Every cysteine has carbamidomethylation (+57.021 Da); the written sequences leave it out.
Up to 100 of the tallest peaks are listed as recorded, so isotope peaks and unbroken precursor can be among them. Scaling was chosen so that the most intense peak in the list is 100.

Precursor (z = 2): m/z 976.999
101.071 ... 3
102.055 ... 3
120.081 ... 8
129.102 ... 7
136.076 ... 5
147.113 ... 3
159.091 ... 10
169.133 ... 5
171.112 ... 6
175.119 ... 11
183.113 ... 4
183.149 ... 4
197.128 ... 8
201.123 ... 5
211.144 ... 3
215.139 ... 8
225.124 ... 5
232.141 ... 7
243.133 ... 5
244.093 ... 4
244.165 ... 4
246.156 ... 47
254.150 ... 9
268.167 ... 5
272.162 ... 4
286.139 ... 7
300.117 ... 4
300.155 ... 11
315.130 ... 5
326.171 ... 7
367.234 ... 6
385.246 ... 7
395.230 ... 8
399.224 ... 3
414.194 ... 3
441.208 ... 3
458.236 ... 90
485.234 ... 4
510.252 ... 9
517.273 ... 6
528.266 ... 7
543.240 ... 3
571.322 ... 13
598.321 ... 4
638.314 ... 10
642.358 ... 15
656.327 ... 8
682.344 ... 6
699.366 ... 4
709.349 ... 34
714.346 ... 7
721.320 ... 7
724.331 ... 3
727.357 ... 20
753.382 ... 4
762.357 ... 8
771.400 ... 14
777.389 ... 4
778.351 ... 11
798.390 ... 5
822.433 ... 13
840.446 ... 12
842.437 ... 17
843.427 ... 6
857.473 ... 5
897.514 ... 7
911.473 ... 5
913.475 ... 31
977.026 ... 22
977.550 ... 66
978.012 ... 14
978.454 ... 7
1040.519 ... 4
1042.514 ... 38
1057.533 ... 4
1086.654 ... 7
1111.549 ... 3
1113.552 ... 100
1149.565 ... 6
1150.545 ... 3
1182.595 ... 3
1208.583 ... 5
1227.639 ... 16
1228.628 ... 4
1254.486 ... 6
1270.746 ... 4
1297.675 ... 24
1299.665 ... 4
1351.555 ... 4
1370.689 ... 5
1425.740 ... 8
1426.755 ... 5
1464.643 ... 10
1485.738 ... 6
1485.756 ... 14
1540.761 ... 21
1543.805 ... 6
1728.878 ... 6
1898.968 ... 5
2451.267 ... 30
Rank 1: ELGLDQAIAEAAEAIPDAR
Confidence: secure
Modifications: none; Backbone bonds with an ion: 16 of 18; From protein: Protein phosphatase CheZ (cheZ, Q8XCG0); Protein positions: 34-52; Neutral mass: 1951.983 Da
Marked peaks: immonium Q at 101.07, a1 at 102.06, int. LG at 171.11, y1 at 175.12, int. IP-CO at 183.15, int. IP at 211.14, a2 at 215.14, b2-H2O at 225.12, b2 at 243.13, int. DQ at 244.09, y2 at 246.16, a3 at 272.16, int. GLD at 286.14, b3 at 300.16, int. DQA at 315.13, int. IPD at 326.17, b4-H2O at 395.23, int. LGLD at 399.22, y4-NH3 at 441.21, y4 at 458.24, b5-H2O at 510.25, b5 at 528.27, y5 at 571.32, b6-H2O at 638.31, y6 at 642.36, b6 at 656.33, a7 at 699.37, b7-H2O at 709.35, b7 at 727.36, y7-H2O at 753.38, y7 at 771.40, b8-H2O at 822.43, b8 at 840.45, y8 at 842.44, y9 at 913.48, b10 at 1040.52, y10 at 1042.51, y11 at 1113.55, b12 at 1182.60, y13 at 1297.68, y14 at 1425.74, y14 iso1 at 1426.76, y15 at 1540.76

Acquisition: Origin (species): Escherichia coli. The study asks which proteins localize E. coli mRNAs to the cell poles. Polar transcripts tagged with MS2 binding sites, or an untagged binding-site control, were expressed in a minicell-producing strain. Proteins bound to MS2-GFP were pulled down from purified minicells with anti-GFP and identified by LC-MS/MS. Experimental condition: strain: chi1488 (minicell-producing); material: minicells (cell poles); extract: anti-GFP pull-down of MS2-GFP-bound RNA, on-bead tryptic digest. The peptides come from proteins digested with trypsin. Instrument = Q Exactive Plus. These are deconvoluted peaks, so an ion of higher charge, the precursor included, can appear at its 1+ m/z.